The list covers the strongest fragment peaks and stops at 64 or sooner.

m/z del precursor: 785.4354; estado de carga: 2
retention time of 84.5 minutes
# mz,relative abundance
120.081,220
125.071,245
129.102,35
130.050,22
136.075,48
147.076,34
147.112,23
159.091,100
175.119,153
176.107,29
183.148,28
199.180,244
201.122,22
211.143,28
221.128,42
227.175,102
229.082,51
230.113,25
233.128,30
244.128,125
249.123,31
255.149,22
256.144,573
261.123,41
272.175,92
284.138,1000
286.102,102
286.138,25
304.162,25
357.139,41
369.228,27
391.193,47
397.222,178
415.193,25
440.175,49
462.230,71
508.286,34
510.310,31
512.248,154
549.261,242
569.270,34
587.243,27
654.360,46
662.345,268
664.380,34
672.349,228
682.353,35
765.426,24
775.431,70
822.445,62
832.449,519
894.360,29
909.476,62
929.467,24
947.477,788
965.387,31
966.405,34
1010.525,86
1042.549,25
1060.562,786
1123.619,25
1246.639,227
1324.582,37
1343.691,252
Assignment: LLPWIDGLLSASER, confident
Calculated mass: 1568.8562 Da; Explained intensity: 77%; Cleavages seen: 12 of 13; Organism: Phaeodactylum tricornutum; Precursor neutral mass: 1568.856 Da
Annotated peaks: immonium W at 159.091, y1 at 175.119, internal LP-CO at 183.148, a2 at 199.180, internal LS at 201.122, internal LP at 211.143, b2 at 227.175, internal PW-CO at 256.144, internal PW at 284.138, internal IDG at 286.138, y2 at 304.162, y3 at 391.193, internal LPW at 397.222, internal WID at 415.193, y4 at 462.230, b4 at 510.310, internal PWID at 512.248, y5 at 549.261, internal PWIDG at 569.270, y6 at 662.345, y12(2+) at 672.349, internal PWIDGL at 682.353, y7 at 775.431, y8 at 832.449, y9-H2O at 929.467, y9 at 947.477, y10-H2O at 1042.549, y10 at 1060.562, y11 at 1246.639, y12 at 1343.691
Another precursor seems to contribute: FTFDSDLGTVFITSGTGVIGYR, charge 3, m/z 785.06; its peaks: b2 at 249.123, y4 at 508.286, y6 at 664.380, y7 at 765.426, y8 at 822.445, y9 at 909.476, y10 at 1010.525

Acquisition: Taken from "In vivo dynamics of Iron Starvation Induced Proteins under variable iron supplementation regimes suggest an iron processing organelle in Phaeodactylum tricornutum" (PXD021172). organism=Phaeodactylum tricornutum. Sample details: material: cells. Digestion was done with trypsin. For these measurements the instrument was Q Exactive Plus.